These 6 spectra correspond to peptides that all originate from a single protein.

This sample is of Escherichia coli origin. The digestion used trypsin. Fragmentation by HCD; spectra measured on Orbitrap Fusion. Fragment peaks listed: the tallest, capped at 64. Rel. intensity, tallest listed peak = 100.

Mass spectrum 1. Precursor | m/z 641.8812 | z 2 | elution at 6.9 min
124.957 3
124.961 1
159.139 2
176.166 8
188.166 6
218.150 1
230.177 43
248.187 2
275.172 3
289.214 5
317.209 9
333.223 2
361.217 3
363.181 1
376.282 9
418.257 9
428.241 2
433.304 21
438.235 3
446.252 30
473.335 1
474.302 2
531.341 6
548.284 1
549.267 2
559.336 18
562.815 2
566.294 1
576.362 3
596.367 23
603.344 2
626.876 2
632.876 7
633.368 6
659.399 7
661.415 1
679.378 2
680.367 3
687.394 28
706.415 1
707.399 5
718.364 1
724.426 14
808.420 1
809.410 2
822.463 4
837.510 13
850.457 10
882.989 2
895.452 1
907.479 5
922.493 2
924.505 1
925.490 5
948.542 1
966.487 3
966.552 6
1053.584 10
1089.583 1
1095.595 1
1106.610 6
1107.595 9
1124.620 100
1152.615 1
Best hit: (tmt)-SELQYGK(tmt) - very high
Peak assignments: 289.214: a1; 317.209: b1; 376.282: y1; 418.257: a2; 428.241: b2-H2O; 433.304: y2; 446.252: b2; 531.341: a3; 559.336: b3; 596.367: y3; 632.876: parent-H2O 2+; 633.368: parent-NH3 2+; 659.399: a4; 687.394: b4; 706.415: y4-H2O; 707.399: y4-NH3; 724.426: y4; 822.463: a5; 837.510: y5; 850.457: b5; 907.479: b6; 948.542: y6-H2O; 966.552: y6

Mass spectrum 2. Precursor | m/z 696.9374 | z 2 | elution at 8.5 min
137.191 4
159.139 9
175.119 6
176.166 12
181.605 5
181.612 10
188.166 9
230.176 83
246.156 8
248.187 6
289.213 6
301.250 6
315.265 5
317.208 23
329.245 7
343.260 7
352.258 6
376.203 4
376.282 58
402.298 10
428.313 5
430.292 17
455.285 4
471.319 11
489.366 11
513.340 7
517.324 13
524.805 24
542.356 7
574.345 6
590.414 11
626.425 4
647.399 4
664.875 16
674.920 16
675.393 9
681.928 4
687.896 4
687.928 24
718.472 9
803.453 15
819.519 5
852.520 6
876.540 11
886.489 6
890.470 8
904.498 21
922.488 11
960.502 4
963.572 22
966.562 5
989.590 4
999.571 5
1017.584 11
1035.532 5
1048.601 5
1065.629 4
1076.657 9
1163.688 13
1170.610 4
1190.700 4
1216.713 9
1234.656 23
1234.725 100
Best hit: (tmt)-SLSGTQTIK(tmt) - high
Peak assignments: 289.213: a1; 317.208: b1; 376.282: y1; 402.298: a2; 430.292: b2; 489.366: y2; 517.324: b3; 574.345: b4; 590.414: y3; 647.399: a5; 675.393: b5; 687.928: parent-H2O 2+; 718.472: y4; 803.453: b6; 819.519: y5; 876.540: y6; 886.489: b7-H2O; 904.498: b7; 963.572: y7; 989.590: a8; 999.571: b8-H2O; 1017.584: b8; 1076.657: y8

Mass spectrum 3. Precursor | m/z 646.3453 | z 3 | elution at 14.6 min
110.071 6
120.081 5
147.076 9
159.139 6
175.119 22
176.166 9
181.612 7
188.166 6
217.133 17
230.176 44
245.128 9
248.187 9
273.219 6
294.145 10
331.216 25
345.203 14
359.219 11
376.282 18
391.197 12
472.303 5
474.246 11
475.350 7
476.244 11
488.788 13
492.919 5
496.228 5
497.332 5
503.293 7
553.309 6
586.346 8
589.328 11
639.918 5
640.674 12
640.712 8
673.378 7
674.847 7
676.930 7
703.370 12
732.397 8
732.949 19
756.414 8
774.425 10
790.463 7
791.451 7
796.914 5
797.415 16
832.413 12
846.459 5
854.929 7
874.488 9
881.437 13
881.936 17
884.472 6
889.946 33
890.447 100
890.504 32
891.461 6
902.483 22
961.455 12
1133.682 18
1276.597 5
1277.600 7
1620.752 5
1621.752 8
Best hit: (tmt)-DMLNEELSDK(tmt)ER - very high
Peak assignments: 175.119: y1; 331.216: y3 2+; 345.203: b1; 476.244: b2; 488.788: y6 2+; 553.309: y7 2+; 589.328: b3; 640.674: parent-NH3 3+; 674.847: y9 2+; 703.370: b4; 796.914: y11 2+; 832.413: b5; 846.459: y5-NH3; 961.455: b6; 1276.597: b9; 1277.600: b9 isotope

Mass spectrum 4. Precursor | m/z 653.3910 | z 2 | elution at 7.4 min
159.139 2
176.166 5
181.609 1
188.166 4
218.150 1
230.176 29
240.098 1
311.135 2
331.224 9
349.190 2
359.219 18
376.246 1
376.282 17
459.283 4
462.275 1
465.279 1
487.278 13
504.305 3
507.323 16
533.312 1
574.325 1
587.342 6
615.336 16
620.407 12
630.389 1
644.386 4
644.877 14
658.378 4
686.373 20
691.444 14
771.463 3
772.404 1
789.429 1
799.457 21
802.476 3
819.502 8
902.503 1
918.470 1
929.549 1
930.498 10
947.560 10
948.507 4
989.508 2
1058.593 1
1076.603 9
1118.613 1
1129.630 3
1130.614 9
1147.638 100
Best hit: (tmt)-EQQALMK(tmt) - very high
Peak assignments: 331.224: a1; 359.219: b1; 376.282: y1; 459.283: a2; 487.278: b2; 507.323: y2; 587.342: a3; 615.336: b3; 620.407: y3; 644.386: parent-H2O 2+; 644.877: parent-NH3 2+; 658.378: a4; 686.373: b4; 691.444: y4; 771.463: a5; 799.457: b5; 802.476: y5-NH3; 819.502: y5; 902.503: a6; 930.498: b6; 947.560: y6

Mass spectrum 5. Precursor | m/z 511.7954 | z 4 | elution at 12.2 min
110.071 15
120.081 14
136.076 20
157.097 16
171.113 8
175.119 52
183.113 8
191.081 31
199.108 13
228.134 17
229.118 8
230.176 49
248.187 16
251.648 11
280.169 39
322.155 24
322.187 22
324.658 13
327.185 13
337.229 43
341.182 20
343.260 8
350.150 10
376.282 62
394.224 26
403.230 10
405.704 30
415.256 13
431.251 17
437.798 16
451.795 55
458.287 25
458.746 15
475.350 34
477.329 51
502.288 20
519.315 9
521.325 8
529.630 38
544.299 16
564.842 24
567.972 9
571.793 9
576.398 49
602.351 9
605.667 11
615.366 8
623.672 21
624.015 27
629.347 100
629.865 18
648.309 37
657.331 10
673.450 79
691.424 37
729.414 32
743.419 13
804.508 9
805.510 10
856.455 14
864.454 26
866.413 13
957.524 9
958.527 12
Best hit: (tmt)-IDSK(tmt)PEELDRLDR - very high
Peak assignments: 175.119: y1; 280.169: y4 2+; 343.260: b1; 394.224: y6 2+; 403.230: y3; 451.795: b4 2+; 458.287: b2; 458.746: y7 2+; 529.630: y11 3+; 564.842: b6 2+; 567.972: y12 3+; 571.793: y9 2+; 624.015: b12 3+; 629.347: b7 2+; 657.331: y5-NH3; 743.419: b9 2+

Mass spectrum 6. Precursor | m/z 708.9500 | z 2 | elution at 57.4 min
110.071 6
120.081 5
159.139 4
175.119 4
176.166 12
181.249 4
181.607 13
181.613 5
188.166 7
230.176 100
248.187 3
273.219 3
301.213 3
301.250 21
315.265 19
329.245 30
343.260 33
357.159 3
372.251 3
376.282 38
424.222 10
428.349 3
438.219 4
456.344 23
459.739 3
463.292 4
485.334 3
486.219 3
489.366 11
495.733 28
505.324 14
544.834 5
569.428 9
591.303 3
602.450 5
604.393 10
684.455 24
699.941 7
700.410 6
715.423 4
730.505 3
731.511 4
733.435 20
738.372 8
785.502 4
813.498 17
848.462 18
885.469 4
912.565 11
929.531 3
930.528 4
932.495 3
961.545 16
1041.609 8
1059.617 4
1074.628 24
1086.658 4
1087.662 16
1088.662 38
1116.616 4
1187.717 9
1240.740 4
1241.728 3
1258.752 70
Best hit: (tmt)-ILLDEVEK(tmt) - high
Peak assignments: 315.265: a1; 343.260: b1; 376.282: y1; 428.349: a2; 456.344: b2; 505.324: y2; 569.428: b3; 604.393: y3; 684.455: b4; 699.941: parent-H2O 2+; 715.423: y4-H2O; 733.435: y4; 785.502: a5; 813.498: b5; 848.462: y5; 912.565: b6; 961.545: y6; 1041.609: b7; 1074.628: y7

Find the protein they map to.
Chaperone protein ClpB (clpB, P63285).

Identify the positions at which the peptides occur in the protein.
IDSKPEELDRLDR (405-417), EQQALMK (425-431), DMLNEELSDKER (442-453), SLSGTQTIK (468-476), SELQYGK (499-505), ILLDEVEK (674-681).

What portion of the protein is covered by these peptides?
56 of 857 residues; coverage 7%.